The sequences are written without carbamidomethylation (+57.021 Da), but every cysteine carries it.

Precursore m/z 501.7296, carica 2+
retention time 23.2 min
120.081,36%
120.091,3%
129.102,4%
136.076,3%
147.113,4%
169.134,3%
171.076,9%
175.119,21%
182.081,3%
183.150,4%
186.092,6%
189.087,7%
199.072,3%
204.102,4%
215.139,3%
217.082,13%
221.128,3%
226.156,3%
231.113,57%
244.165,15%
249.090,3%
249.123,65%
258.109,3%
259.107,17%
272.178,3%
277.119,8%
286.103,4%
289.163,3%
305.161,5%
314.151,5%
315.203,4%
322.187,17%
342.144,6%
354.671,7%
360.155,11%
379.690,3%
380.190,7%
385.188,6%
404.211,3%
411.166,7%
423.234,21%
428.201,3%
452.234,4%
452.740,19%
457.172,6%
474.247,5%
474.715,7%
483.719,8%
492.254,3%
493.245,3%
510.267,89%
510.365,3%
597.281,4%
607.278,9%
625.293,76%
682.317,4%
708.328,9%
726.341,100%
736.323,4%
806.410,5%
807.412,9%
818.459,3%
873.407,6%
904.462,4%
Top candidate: EFTDSTFR (very high)
Mods: none; Formula: C44H63N11O16; Calculated monoisotopic mass: 1001.4454 Da; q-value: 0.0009; From protein: Ceruloplasmin (Cp, P13635); Location: 780-787; Observed mass: 1001.445 Da
Peaks accounted for:
- 726.341: y6
- 510.267: y4
- 625.293: y5
- 249.123: a2
- 120.081: imm. F
- 423.234: y3
- 175.119: y1
- 322.187: y2
- 259.107: b2-H2O
- 217.082: TD internal
- 360.155: b3-H2O
- 708.328: y6-H2O
- 171.076: ST-H2O internal
- 607.278: y5-H2O
- 277.119: b2
- 354.671: y6-H2O²⁺
- 189.087: ST internal
- 873.407: y7
- 305.161: y2-NH3
- 492.254: y4-H2O
- 428.201: y7-H2O²⁺
- 199.072: TD-H2O internal
- 493.245: y4-NH3

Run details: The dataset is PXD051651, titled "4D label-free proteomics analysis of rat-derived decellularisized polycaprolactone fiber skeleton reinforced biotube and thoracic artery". Organism(s): Rattus norvegicus. Sample conditions: material: decellularized polycaprolactone fiber reinforced biotube. Proteolysis: trypsin. Precursors were fragmented using HCD; instrument: Orbitrap Fusion.